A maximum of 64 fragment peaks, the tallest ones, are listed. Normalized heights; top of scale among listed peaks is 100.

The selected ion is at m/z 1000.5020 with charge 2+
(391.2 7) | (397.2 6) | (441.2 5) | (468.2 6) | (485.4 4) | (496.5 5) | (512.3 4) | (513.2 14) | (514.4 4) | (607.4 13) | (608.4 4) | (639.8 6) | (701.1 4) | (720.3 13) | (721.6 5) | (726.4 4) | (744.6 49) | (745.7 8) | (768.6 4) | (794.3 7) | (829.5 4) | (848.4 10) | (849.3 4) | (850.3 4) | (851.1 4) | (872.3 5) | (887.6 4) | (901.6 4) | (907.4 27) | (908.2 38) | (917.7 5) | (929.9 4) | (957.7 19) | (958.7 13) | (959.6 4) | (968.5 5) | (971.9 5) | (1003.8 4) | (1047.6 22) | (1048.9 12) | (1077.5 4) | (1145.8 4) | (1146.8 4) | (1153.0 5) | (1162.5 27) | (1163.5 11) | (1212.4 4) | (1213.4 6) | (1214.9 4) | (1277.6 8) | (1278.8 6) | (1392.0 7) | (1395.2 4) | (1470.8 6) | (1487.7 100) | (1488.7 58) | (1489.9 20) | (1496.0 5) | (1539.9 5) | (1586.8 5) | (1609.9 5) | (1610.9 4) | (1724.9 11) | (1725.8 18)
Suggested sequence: ADLNVPLDDAQKITDDTR (very strong)
Formula: C83H138N24O33
Calculated monoisotopic mass: 1998.9858 Da
Share of listed intensity explained: 58%
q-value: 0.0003
Precursor neutral mass: 1998.989 Da
Residues whose order the peaks leave open: A1-D2, L3-N4, P6-L7, A10-Q11, T14-D15, T17-R18
Peak identities:
(391.2 7) [y3] | (397.2 6) [b4-NH3] | (441.2 5) [n/a] | (468.2 6) [n/a] | (485.4 4) [n/a] | (496.5 5) [n/a] | (512.3 4) [n/a] | (513.2 14) [b5] | (514.4 4) [b5 isotope] | (607.4 13) [y5] | (608.4 4) [y5 isotope] | (639.8 6) [n/a] | (701.1 4) [n/a] | (720.3 13) [y6] | (721.6 5) [n/a] | (726.4 4) [n/a] | (744.6 49) [y13++] | (745.7 8) [n/a] | (768.6 4) [n/a] | (794.3 7) [n/a] | (829.5 4) [n/a] | (848.4 10) [y7] | (849.3 4) [y7 isotope] | (850.3 4) [n/a] | (851.1 4) [n/a] | (872.3 5) [n/a] | (887.6 4) [n/a] | (901.6 4) [n/a] | (907.4 27) [y16++] | (908.2 38) [n/a] | (917.7 5) [n/a] | (929.9 4) [n/a] | (957.7 19) [n/a] | (958.7 13) [n/a] | (959.6 4) [n/a] | (968.5 5) [n/a] | (971.9 5) [n/a] | (1003.8 4) [n/a] | (1047.6 22) [y9] | (1048.9 12) [n/a] | (1077.5 4) [n/a] | (1145.8 4) [n/a] | (1146.8 4) [n/a] | (1153.0 5) [n/a] | (1162.5 27) [y10] | (1163.5 11) [y10 isotope] | (1212.4 4) [n/a] | (1213.4 6) [n/a] | (1214.9 4) [n/a] | (1277.6 8) [y11] | (1278.8 6) [n/a] | (1392.0 7) [n/a] | (1395.2 4) [n/a] | (1470.8 6) [y13-NH3] | (1487.7 100) [y13] | (1488.7 58) [y13 isotope] | (1489.9 20) [n/a] | (1496.0 5) [n/a] | (1539.9 5) [n/a] | (1586.8 5) [y14] | (1609.9 5) [b15] | (1610.9 4) [b15 isotope] | (1724.9 11) [b16] | (1725.8 18) [n/a]

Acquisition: Organisms in this study: Triticum aestivum and [Pennisetum] glaucum subsp. monodii. Recorded for this sample: extract: total protein, SDS-PAGE pre-fractionated, in-gel tryptic digest. Peptides were generated by digestion with trypsin. Measured on LTQ Orbitrap Elite (CID). Fragment masses are of low resolution, good to about 0.5 m/z.